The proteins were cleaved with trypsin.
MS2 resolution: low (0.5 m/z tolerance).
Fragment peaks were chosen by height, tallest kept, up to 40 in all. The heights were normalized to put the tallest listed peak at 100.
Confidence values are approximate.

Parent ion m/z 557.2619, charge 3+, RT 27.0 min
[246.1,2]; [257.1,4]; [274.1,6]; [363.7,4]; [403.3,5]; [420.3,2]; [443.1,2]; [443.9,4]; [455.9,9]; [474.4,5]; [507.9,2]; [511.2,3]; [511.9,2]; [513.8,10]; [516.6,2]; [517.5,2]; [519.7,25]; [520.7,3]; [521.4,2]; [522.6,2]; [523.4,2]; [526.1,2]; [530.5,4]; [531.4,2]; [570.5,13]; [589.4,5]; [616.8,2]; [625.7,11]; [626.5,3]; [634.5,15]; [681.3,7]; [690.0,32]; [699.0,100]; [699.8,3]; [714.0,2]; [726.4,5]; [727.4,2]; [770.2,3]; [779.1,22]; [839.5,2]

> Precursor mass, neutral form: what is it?
1668.764 Da; that is (m/z − 1.00728) times 3.

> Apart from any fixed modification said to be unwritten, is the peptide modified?
Affirmative: carbamidomethylation on C2.

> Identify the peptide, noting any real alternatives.
1. LC[Carbamidomethyl]EQTQALHDAGNGR (confidence 99%)

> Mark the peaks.
274.1,b2+
363.7,y7++
420.3,y8++
455.9,y9++
474.4,y5+
513.8,y14-H2O+++
519.7,y14+++ or y10++
570.5,y11++
589.4,y6+
634.5,y12++ or b11++
690.0,y13-H2O++
699.0,y13++
726.4,y7+
727.4,y7+ isotope
779.1,y14++
839.5,y8+

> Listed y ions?
y5, y6, y7, y8, y9, y11, y13 and y14.

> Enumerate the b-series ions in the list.
b2.